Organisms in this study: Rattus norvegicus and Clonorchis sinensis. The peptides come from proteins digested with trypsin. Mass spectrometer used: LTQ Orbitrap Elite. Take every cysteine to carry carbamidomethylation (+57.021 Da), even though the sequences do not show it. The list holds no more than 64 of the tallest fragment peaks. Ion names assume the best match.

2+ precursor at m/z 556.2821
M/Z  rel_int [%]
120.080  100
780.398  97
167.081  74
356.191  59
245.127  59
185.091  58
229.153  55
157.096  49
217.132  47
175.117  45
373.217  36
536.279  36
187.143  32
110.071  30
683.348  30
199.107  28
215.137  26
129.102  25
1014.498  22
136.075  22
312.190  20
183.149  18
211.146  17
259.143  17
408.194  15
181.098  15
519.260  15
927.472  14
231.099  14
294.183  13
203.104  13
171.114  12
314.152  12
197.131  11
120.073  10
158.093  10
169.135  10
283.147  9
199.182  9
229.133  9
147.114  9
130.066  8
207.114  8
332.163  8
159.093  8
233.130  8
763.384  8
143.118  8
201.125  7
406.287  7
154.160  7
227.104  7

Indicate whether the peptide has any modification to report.
None to report.

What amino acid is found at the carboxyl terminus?
Arginine, symbol R.

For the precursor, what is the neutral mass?
With 1.00728 as the proton mass, (m/z − 1.00728) × 2 = 1110.550 Da.

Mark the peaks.
immonium F at 120.080 | immonium Y at 136.075 | a_2 at 157.096 | y_1-NH3 at 158.093 | b_2-H2O at 167.081 | y_1 at 175.117 | b_2 at 185.091 | PT internal at 199.107 | FP-CO internal at 217.132 | FP internal at 245.127 | b_3-H2O at 314.152 | y_3-NH3 at 356.191 | y_3 at 373.217 | y_4 at 536.279 | y_5 at 683.348 | y_6 at 780.398 | y_7 at 927.472 | y_8 at 1014.498

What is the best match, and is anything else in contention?
PSFPFYPTR
Est. probability: 0.99
Other candidates: nothing close

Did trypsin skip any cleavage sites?
The peptide contains none.

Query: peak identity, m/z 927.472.
m/z 927.472, ion y_7, the last 7 residues (FPFYPTR), charge 1+.